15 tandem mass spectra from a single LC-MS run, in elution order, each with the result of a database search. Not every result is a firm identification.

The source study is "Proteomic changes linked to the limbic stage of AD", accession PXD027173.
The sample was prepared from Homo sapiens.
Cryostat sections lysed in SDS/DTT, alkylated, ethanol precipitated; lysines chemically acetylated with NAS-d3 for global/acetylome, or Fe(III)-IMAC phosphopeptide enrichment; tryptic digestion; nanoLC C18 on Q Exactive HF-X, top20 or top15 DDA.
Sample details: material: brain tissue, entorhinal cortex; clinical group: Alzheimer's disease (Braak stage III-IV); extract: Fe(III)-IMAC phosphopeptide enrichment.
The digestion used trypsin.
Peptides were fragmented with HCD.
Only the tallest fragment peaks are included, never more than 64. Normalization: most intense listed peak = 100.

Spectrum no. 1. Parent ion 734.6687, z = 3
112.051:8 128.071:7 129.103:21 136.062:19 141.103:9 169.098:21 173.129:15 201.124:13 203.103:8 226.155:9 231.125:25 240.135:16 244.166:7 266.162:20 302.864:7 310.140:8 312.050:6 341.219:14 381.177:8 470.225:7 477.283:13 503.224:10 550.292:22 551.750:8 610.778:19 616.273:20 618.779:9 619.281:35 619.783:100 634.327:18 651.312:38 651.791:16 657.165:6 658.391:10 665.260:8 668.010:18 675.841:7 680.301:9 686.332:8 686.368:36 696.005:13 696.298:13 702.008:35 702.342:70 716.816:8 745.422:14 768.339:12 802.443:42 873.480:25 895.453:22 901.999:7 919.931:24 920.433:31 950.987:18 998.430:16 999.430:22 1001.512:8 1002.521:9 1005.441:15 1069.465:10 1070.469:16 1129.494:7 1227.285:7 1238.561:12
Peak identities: y_5(2+) at 244.166; y_8 at 658.391; y_9 at 745.422; y_10 at 802.443; y_11 at 873.480; y_12 at 1002.521; y_13(2+) at 550.292; b_2 at 266.162; b_13(2+) at 665.260; y_1-18 at 129.103; y_22-98(2+) at 919.931; b_11-98 at 1005.441; b_11-98(2+) at 503.224; b_12-98(2+) at 551.750; b_13-98(2+) at 616.273; b_14-98(2+) at 651.791; b_15-98(2+) at 680.301; precursor-98(3+) at 702.008; internal-GVAL at 341.219; precursor-98(3+) isotope at 702.342; y_22-98(2+) isotope at 920.433
Proposed sequence: KHPGGGESDAS[Phospho]PEAGSGGGGVALK (70%) / KHPGGGES[Phospho]DASPEAGSGGGGVALK (20%)
These differ only in where the modification sits.
Protein: Large neutral amino acids transporter small subunit 2 (SLC7A8, Q9UHI5)

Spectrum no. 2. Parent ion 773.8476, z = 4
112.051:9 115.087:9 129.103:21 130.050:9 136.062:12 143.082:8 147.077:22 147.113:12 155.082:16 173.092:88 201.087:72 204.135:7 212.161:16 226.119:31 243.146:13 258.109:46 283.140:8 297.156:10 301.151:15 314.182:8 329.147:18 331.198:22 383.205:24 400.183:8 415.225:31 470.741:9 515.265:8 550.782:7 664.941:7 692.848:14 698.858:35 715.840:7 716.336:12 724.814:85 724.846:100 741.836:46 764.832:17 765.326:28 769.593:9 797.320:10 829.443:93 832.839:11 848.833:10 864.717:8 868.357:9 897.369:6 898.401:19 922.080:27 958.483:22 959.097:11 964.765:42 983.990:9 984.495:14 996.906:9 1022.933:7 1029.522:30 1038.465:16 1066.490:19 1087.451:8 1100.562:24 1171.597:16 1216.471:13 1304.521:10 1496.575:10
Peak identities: y_1 at 147.113; y_2 at 204.135; y_8 at 829.443; y_8(2+) at 415.225; y_9 at 958.483; y_10 at 1029.522; y_10(2+) at 515.265; y_11 at 1100.562; y_11(2+) at 550.782; y_12 at 1171.597; y_14(2+) at 698.858; y_19(2+) at 983.990; y_24(3+) at 864.717; y_25(3+) at 898.401; y_26(3+) at 922.080; y_28(3+) at 964.765; b_2 at 201.087; b_3 at 258.109; b_4 at 329.147; b_5 at 400.183; b_16(2+) at 848.833; b_17(2+) at 897.369; b_19(2+) at 996.906; y_1-18 at 129.103; y_9-18(2+) at 470.741; a_2 at 173.092; a_4 at 301.151; precursor-17(4+) at 769.593; internal-AA-28 at 115.087; internal-AA at 143.082; internal-PQ at 226.119; internal-PQA at 297.156; y_19(2+) isotope at 984.495
Proposed sequence: AEGAATEEEGT[Phospho]PKESEPQAAAEPAEAKEGK (75%) / AEGAAT[Phospho]EEEGTPKESEPQAAAEPAEAKEGK (20%)
These differ only in where the modification sits.
Protein: Brain acid soluble protein 1 (BASP1, P80723)

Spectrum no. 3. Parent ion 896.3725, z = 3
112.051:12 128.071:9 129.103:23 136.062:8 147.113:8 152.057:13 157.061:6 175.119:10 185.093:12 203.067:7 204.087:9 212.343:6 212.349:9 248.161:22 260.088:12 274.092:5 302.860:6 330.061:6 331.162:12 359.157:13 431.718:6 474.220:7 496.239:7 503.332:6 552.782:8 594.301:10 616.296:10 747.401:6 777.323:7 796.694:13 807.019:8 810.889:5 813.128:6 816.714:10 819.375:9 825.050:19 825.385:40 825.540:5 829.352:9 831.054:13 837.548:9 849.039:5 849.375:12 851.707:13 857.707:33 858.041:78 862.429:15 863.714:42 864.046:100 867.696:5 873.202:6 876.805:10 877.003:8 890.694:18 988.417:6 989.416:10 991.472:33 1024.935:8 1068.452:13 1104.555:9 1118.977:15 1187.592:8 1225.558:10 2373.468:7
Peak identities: y_1 at 175.119; y_4 at 503.332; y_6 at 747.401; y_7 at 862.429; y_7(2+) at 431.718; y_8 at 991.472; y_8(2+) at 496.239; y_9 at 1104.555; y_9(2+) at 552.782; b_2 at 203.067; b_3 at 260.088; b_4 at 359.157; b_6 at 616.296; y_10-98 at 1187.592; y_10-98(2+) at 594.301; b_10-98 at 988.417; a_4 at 331.162; precursor-98(3+) at 863.714; precursor-17(3+) at 890.694; internal-EDTK at 474.220; precursor-98(3+) isotope at 864.046
Proposed sequence: SDGVKESSES[Phospho]TNTT[Phospho]IEDEDTKVR (30%) / SDGVKESSEST[Phospho]NTT[Phospho]IEDEDTKVR (20%) / SDGVKESSESTNT[Phospho]T[Phospho]IEDEDTKVR (15%) / SDGVKES[Phospho]SESTNTT[Phospho]IEDEDTKVR (15%)
These differ only in where the modification sits.

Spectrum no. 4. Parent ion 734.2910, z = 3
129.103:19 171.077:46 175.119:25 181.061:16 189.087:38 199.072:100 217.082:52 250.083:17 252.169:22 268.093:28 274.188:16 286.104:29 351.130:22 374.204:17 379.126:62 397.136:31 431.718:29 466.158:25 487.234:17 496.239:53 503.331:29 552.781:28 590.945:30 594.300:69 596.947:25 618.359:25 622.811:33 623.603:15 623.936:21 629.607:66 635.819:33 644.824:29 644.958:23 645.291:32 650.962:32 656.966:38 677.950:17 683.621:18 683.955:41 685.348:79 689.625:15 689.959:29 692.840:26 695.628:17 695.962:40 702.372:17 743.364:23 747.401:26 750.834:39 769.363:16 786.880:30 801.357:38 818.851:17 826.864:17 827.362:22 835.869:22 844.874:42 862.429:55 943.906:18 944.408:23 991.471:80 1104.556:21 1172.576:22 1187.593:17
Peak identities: y_1 at 175.119; y_2 at 274.188; y_4 at 503.331; y_4(2+) at 252.169; y_5 at 618.359; y_6 at 747.401; y_6(2+) at 374.204; y_7 at 862.429; y_7(2+) at 431.718; y_8 at 991.471; y_8(2+) at 496.239; y_9 at 1104.556; y_9(2+) at 552.781; y_12(2+) at 750.834; y_13(2+) at 801.357; b_2 at 217.082; y_8-18(2+) at 487.234; y_10-98 at 1187.593; y_10-98(2+) at 594.300; y_11-98(2+) at 644.824; y_14-98(2+) at 835.869; y_16-98(2+) at 943.906; b_2-18 at 199.072; b_3-18 at 286.104; a_2 at 189.087; y_16-98(2+) isotope at 944.408
Proposed sequence: ESSES[Phospho]TNTT[Phospho]IEDEDTKVR (60%) / ESS[Phospho]ESTNTT[Phospho]IEDEDTKVR (25%) / ES[Phospho]SESTNTT[Phospho]IEDEDTKVR (5%)
These differ only in where the modification sits.
Protein: Calcium/calmodulin-dependent protein kinase type II subunit alpha (CAMK2A, Q9UQM7)

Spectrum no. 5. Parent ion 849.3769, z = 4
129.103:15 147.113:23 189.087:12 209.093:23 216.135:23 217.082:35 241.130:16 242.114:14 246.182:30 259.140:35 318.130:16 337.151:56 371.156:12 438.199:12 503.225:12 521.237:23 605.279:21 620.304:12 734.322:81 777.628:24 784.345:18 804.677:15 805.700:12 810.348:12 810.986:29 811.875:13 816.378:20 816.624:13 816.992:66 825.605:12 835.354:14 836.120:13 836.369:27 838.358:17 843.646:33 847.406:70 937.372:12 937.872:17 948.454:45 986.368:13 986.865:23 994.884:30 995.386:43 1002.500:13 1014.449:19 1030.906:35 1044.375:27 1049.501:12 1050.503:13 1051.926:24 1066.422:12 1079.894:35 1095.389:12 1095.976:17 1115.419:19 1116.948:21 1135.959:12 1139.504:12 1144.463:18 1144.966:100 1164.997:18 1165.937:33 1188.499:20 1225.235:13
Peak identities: y_1 at 147.113; y_2 at 246.182; y_5 at 605.279; y_6 at 734.322; y_7 at 847.406; y_8 at 948.454; y_9 at 1049.501; y_1-18 at 129.103; b_2-18 at 209.093; b_3-18 at 337.151; b_4-18 at 438.199; b_9-18 at 1002.500; b_21-17(2+) at 1164.997; internal-TES at 318.130; y_9 isotope at 1050.503
Proposed sequence: EPQTTVIHNPDGNKES[Phospho]TESSNTTIEDEDVK (25%) / EPQTTVIHNPDGNKESTES[Phospho]SNTTIEDEDVK (20%) / EPQTTVIHNPDGNKESTESS[Phospho]NTTIEDEDVK (15%) / EPQTT[Phospho]VIHNPDGNKESTESSNTTIEDEDVK (15%)
These differ only in where the modification sits.

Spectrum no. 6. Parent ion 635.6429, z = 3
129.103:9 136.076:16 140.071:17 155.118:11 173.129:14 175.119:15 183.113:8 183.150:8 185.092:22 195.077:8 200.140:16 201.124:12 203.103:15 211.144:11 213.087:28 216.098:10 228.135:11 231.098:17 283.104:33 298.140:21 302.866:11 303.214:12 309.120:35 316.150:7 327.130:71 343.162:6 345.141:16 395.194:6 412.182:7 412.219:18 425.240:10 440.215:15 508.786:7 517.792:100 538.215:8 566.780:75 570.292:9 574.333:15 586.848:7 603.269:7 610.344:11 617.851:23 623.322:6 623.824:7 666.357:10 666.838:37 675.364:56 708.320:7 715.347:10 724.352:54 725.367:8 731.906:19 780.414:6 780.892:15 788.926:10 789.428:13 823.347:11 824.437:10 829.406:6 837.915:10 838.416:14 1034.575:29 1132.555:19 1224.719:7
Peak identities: y_1 at 175.119; y_2 at 303.214; y_5 at 708.320; y_6 at 823.347; y_9 at 1132.555; y_9(2+) at 566.780; y_10(2+) at 623.322; y_11(2+) at 666.838; y_12(2+) at 724.352; y_13(2+) at 780.892; y_14(2+) at 837.915; b_2 at 231.098; b_3 at 345.141; y_5-98 at 610.344; y_6-98 at 725.367; y_7-98 at 824.437; y_9-98 at 1034.575; y_9-98(2+) at 517.792; y_10-98(2+) at 574.333; y_11-98(2+) at 617.851; y_12-98(2+) at 675.364; y_12-18(2+) at 715.347; y_13-98(2+) at 731.906; y_14-98(2+) at 788.926; y_14-17(2+) at 829.406; b_2-18 at 213.087; b_3-18 at 327.130; b_4-18 at 440.215; a_2 at 203.103; internal-SL-28 at 173.129; internal-SL-18 at 183.113; internal-LP-28 at 183.150; internal-NL-28 at 200.140; internal-SL at 201.124; internal-LP at 211.144; internal-TN at 216.098; internal-NL at 228.135; internal-LDS-18 at 298.140; internal-LDS at 316.150; internal-NLD at 343.162; internal-PLVD at 425.240; y_10(2+) isotope at 623.824; y_14-98(2+) isotope at 789.428; y_14(2+) isotope at 838.416
Proposed sequence: ETNLDSLPLVDTHS[Phospho]KR (70%) / ETNLDSLPLVDT[Phospho]HSKR (25%)
These differ only in where the modification sits.
Protein: Vimentin (VIM, P08670)

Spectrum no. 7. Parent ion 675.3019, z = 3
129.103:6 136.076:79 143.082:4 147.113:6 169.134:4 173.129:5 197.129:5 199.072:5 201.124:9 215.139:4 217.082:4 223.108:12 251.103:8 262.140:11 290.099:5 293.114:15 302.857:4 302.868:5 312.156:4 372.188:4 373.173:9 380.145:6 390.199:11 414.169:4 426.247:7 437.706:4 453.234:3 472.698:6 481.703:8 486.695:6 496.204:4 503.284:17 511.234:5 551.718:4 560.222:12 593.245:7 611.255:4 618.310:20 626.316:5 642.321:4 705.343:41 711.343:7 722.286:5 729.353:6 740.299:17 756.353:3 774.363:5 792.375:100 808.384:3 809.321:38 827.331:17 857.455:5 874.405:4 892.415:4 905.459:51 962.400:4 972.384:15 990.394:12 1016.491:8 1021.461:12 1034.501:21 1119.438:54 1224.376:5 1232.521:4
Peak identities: y_1 at 147.113; y_2 at 262.140; y_3 at 390.199; y_4 at 503.284; y_5 at 618.310; y_6 at 705.343; y_7 at 792.375; y_8 at 905.459; y_8(2+) at 453.234; y_9 at 1034.501; b_5 at 611.255; b_6 at 740.299; b_7 at 827.331; b_7(2+) at 414.169; b_8 at 990.394; b_9 at 1119.438; b_9(2+) at 560.222; b_10 at 1232.521; y_1-18 at 129.103; y_3-18 at 372.188; y_3-17 at 373.173; y_7-18 at 774.363; y_9-18 at 1016.491; b_4-98 at 426.247; b_5-18 at 593.245; b_6-98 at 642.321; b_6-18 at 722.286; b_7-98 at 729.353; b_7-18 at 809.321; b_8-98 at 892.415; b_8-18 at 972.384; b_8-18(2+) at 486.695; b_9-98 at 1021.461; b_9-98(2+) at 511.234; a_8 at 962.400; internal-LS-28 at 173.129; internal-SE-18 at 199.072; internal-LS at 201.124; internal-SE at 217.082; internal-SY-28 at 223.108; internal-SY at 251.103; internal-SSD at 290.099; internal-YE at 293.114; internal-ESY at 380.145; Y immonium at 136.076
Proposed sequence: SRS[Phospho]LSESYELSSDLQDK (80%) / S[Phospho]RSLSESYELSSDLQDK (15%)
These differ only in where the modification sits.
Protein: IQ motif and SEC7 domain-containing protein 1 (IQSEC1, Q6DN90)

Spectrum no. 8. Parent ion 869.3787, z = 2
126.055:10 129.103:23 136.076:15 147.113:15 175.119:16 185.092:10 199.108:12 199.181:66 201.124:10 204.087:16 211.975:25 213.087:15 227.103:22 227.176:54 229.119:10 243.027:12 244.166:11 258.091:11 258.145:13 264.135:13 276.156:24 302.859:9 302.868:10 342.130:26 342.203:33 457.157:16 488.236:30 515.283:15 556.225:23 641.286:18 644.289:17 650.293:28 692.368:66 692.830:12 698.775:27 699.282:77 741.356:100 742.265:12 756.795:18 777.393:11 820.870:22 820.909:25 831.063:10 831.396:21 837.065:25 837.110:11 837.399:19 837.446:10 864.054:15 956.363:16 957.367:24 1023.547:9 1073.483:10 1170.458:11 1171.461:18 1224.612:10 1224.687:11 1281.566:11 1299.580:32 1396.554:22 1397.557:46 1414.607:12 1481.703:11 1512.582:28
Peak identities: y_1 at 147.113; y_2 at 276.156; y_4 at 488.236; y_6 at 742.265; y_8 at 956.363; y_10 at 1170.458; y_12 at 1396.554; y_12(2+) at 698.775; b_2 at 227.176; b_3 at 342.203; y_1-18 at 129.103; y_2-18 at 258.145; y_6-98 at 644.289; a_2 at 199.181; internal-DPE at 342.130; internal-DPED at 457.157; internal-PEDVD at 556.225
Proposed sequence: LLDPEDVDVSS[Phospho]PDEK (70%) / LLDPEDVDVS[Phospho]SPDEK (25%)
These differ only in where the modification sits.
Protein: Dystonin (DST, Q03001)

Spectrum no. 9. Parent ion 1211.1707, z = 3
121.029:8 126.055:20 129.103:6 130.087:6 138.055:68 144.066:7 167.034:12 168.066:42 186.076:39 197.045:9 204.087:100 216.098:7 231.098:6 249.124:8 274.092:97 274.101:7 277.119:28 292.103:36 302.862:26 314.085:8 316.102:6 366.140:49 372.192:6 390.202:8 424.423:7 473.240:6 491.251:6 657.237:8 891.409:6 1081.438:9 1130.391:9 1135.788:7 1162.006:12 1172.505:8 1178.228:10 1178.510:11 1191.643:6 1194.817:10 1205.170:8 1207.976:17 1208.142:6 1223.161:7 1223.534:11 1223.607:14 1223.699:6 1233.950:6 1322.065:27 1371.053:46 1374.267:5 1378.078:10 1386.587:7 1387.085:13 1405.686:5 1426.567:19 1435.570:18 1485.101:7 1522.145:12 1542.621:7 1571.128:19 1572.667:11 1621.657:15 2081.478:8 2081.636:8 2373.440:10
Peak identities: y_23(2+) at 1371.053; y_25(2+) at 1485.101; y_26(2+) at 1542.621; y_27(2+) at 1571.128; y_28(2+) at 1621.657; y_28(3+) at 1081.438; b_2 at 277.119; b_3 at 390.202; b_4 at 491.251; b_8 at 891.409; y_1-18 at 129.103; y_1-17 at 130.087; y_23-98(2+) at 1322.065; y_27-98(2+) at 1522.145; y_28-98(2+) at 1572.667; b_3-18 at 372.192; b_4-18 at 473.240; a_2 at 249.124; precursor-98(3+) at 1178.510; precursor-18(3+) at 1205.170; internal-TGD at 274.101
Proposed sequence: EFITGDVEPTDAESEWHS[Phospho]ENEEEEKLAGDMK (35%) / EFITGDVEPTDAES[Phospho]EWHSENEEEEKLAGDMK (20%)
These differ only in where the modification sits.

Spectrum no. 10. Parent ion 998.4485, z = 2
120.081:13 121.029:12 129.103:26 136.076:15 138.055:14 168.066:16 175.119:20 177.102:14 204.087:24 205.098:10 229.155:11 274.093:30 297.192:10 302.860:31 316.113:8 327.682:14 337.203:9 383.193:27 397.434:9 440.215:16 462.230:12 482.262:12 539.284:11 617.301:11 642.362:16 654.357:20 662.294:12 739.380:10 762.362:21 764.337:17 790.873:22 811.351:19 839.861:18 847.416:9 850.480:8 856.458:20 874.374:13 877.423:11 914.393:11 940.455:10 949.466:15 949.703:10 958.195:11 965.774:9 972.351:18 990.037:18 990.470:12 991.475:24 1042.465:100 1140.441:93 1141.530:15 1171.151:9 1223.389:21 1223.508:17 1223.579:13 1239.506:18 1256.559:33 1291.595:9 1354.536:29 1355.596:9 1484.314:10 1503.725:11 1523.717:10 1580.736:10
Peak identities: y_1 at 175.119; y_4 at 462.230; y_8 at 972.351; y_10 at 1140.441; y_11 at 1239.506; y_12 at 1354.536; y_15(2+) at 811.351; y_16(2+) at 839.861; b_2 at 205.098; b_7 at 642.362; b_9 at 856.458; y_6-98 at 662.294; y_8-98 at 874.374; y_10-98 at 1042.465; y_11-98 at 1141.530; y_12-98 at 1256.559; y_15-98 at 1523.717; y_15-98(2+) at 762.362; y_16-98 at 1580.736; y_16-98(2+) at 790.873; y_17-98(2+) at 847.416; b_8-18 at 739.380; a_2 at 177.102; precursor-98(2+) at 949.466; internal-PGID at 383.193; internal-PGIDV at 482.262; F immonium at 120.081
Proposed sequence: GFIGPGIDVPAPDMS[Phospho]TGER (98%)
Mods: phosphorylation on S15; Protein: Glutamate dehydrogenase 1, mitochondrial (GLUD1, P00367)

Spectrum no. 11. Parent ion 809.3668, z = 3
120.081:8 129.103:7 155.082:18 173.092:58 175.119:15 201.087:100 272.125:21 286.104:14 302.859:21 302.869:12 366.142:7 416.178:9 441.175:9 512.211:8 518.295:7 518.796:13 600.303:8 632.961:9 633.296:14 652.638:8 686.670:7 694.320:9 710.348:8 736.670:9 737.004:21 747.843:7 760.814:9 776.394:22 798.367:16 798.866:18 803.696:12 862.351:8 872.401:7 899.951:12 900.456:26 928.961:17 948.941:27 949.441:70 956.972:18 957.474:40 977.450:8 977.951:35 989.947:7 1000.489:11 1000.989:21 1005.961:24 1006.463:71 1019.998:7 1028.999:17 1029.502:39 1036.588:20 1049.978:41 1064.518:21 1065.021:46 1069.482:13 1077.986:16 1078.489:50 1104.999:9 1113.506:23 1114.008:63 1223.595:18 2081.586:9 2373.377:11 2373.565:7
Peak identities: y_1 at 175.119; y_6 at 776.394; y_11(2+) at 747.843; y_12(2+) at 798.367; y_15(2+) at 948.941; y_16(2+) at 977.450; y_17(2+) at 1005.961; y_19(2+) at 1077.986; y_20(2+) at 1113.506; b_2 at 201.087; b_3 at 272.125; b_5 at 416.178; y_15-98(2+) at 899.951; y_17-98(2+) at 956.972; y_18-98(2+) at 1000.489; y_19-98(2+) at 1028.999; y_19-17(2+) at 1069.482; y_20-98(2+) at 1064.518; y_20-17(2+) at 1104.999; b_7-18 at 512.211; a_2 at 173.092; precursor-17(3+) at 803.696; F immonium at 120.081; y_12(2+) isotope at 798.866; y_15-98(2+) isotope at 900.456; y_17-98(2+) isotope at 957.474; y_18-98(2+) isotope at 1000.989; y_19-98(2+) isotope at 1029.502; y_20-98(2+) isotope at 1065.021
Proposed sequence: AEAGSGGPGFTFTFRS[Phospho]PEEVFR (80%) / AEAGSGGPGFTFT[Phospho]FRSPEEVFR (5%)
These differ only in where the modification sits.
Protein: DnaJ homolog subfamily B member 2 (DNAJB2, P25686)

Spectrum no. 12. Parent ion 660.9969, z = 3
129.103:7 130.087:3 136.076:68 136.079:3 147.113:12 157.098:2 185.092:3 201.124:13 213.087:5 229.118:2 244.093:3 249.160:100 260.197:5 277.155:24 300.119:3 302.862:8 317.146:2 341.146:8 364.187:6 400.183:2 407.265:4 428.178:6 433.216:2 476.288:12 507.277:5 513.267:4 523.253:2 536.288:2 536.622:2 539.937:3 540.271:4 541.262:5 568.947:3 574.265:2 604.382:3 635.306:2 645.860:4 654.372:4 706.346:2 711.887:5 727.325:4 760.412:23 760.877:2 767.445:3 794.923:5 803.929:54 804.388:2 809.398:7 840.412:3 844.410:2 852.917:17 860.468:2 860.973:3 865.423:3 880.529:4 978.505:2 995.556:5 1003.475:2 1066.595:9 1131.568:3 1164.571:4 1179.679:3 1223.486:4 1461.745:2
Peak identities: y_1 at 147.113; y_2 at 260.197; y_3 at 407.265; y_4 at 574.265; y_6 at 865.423; y_6(2+) at 433.216; y_7 at 978.505; y_9 at 1164.571; y_12(2+) at 760.877; y_13(2+) at 809.398; y_13(3+) at 539.937; y_14(2+) at 852.917; y_14(3+) at 568.947; b_2 at 277.155; b_3 at 364.187; b_9 at 1003.475; y_1-18 at 129.103; y_1-17 at 130.087; y_4-98 at 476.288; y_5-98 at 604.382; y_6-98 at 767.445; y_7-98 at 880.529; y_8-98 at 995.556; y_9-98 at 1066.595; y_10-98 at 1179.679; y_11-98(2+) at 654.372; y_12-98(2+) at 711.887; y_13-98(2+) at 760.412; y_14-98(2+) at 803.929; y_14-17(2+) at 844.410; y_15-98(2+) at 860.468; a_2 at 249.160; internal-SP-28 at 157.098; internal-SP at 185.092; internal-IS at 201.124; internal-PD at 213.087; internal-DL at 229.118; internal-DQ at 244.093; internal-SPD at 300.119; internal-PDQ at 341.146; internal-SPDQ at 428.178; Y immonium at 136.076; y_13(3+) isotope at 540.271; y_15-98(2+) isotope at 860.973
Proposed sequence: YISPDQLADLYKS[Phospho]FIK (99%)
Mods: phosphorylation on S13; Protein: Alpha-enolase (ENO1, P06733)

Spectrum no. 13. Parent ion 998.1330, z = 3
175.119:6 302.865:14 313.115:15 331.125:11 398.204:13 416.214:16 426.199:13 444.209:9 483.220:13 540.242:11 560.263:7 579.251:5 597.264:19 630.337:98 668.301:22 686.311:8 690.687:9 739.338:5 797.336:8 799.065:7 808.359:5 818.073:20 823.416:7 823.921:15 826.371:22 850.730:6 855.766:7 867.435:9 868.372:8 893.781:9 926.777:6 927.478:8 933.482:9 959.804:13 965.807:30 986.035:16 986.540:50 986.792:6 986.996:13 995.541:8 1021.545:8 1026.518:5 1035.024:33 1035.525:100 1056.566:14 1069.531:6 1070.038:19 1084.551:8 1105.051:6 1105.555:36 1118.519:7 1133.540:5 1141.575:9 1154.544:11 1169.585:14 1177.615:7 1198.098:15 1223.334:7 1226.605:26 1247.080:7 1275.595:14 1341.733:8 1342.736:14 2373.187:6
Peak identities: y_1 at 175.119; y_5 at 630.337; y_6 at 797.336; y_7 at 868.372; y_9 at 1118.519; y_14(2+) at 823.416; y_19(2+) at 1035.024; b_4 at 331.125; b_5 at 444.209; b_9 at 686.311; y_19-98(2+) at 986.035; y_19-17(2+) at 1026.518; y_20-98(2+) at 1069.531; y_21-98(2+) at 1105.051; b_4-18 at 313.115; b_5-18 at 426.199; b_6-18 at 483.220; b_7-18 at 540.242; b_8-18 at 597.264; b_9-18 at 668.301; b_10-18 at 739.338; b_11-98 at 826.371; a_5 at 416.214
Proposed sequence: ESGGLGGGAAS[Phospho]PPAASPFLGLHIAS[Phospho]PPNFR (90%)
Mods: phosphorylation on S11 and phosphorylation on S25; Protein: C-Jun-amino-terminal kinase-interacting protein 1 (MAPK8IP1, Q9UQF2)

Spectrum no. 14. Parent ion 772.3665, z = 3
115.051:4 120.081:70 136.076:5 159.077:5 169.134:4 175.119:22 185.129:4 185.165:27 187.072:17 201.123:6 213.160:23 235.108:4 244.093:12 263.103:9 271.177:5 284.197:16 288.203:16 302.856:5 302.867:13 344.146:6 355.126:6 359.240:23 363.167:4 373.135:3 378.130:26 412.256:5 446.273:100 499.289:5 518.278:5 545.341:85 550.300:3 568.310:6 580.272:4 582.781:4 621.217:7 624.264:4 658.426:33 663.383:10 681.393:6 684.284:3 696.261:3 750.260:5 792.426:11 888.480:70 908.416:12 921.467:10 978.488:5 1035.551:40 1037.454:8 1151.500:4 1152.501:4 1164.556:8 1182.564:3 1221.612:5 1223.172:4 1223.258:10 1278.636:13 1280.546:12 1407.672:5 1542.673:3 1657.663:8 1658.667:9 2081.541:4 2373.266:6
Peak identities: y_1 at 175.119; y_2 at 288.203; y_3 at 359.240; y_4 at 446.273; y_5 at 545.341; y_6 at 658.426; y_8 at 888.480; y_9 at 1035.551; y_9(2+) at 518.278; y_11 at 1221.612; y_12 at 1278.636; y_13 at 1407.672; b_2 at 213.160; b_3 at 284.197; b_5 at 412.256; b_6 at 499.289; b_9 at 908.416; b_10 at 1037.454; b_12 at 1151.500; b_13 at 1280.546; b_16 at 1657.663; y_2-17 at 271.177; b_7-98 at 568.310; b_8-98 at 681.393; b_13-98 at 1182.564; a_2 at 185.165; internal-GG at 115.051; internal-SA at 159.077; internal-LA at 185.129; internal-EG at 187.072; internal-FD-28 at 235.108; internal-EGG at 244.093; internal-FD at 263.103; internal-DDL at 344.146; internal-EEGG at 373.135; internal-FDD at 378.130; F immonium at 120.081; b_12 isotope at 1152.501; b_16 isotope at 1658.667
Proposed sequence: VLAAGSS[Phospho]LEEGGEFDDLVSALR (90%) / VLAAGS[Phospho]SLEEGGEFDDLVSALR (5%)
These differ only in where the modification sits.
Mods: phosphorylation on S7; Protein: Disheveled-associated activator of morphogenesis 2 (DAAM2, Q86T65)

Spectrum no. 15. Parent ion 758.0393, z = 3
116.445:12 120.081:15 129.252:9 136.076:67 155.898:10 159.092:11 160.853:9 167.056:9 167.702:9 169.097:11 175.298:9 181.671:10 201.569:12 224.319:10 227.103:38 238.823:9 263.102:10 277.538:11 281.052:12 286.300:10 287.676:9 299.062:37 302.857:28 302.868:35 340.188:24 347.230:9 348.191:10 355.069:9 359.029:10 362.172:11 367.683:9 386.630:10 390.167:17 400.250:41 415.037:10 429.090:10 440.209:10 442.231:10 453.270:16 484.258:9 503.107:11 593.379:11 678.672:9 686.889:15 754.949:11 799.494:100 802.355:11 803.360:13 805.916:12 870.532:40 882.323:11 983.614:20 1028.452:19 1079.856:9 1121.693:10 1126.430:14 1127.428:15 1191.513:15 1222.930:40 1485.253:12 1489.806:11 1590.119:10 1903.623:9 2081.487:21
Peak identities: y_3 at 347.230; y_7 at 799.494; y_7(2+) at 400.250; y_8 at 870.532; y_9 at 983.614; y_12(2+) at 686.889; b_9 at 1126.430; b_4-98 at 484.258; b_7-98 at 802.355; b_7-18 at 882.323; b_9-98 at 1028.452; b_10-98 at 1191.513; internal-PEI at 340.188; internal-YLA at 348.191; internal-PEY at 390.167; internal-PEII at 453.270; Y immonium at 136.076; W immonium at 159.092; b_9 isotope at 1127.428
Proposed sequence: T[Phospho]WTLC[Carbamidomethyl]GTPEYLAPEIILSK (70%) / TWTLC[Carbamidomethyl]GT[Phospho]PEYLAPEIILSK (10%) / TWT[Phospho]LC[Carbamidomethyl]GTPEYLAPEIILSK (10%)
These differ only in where the modification sits.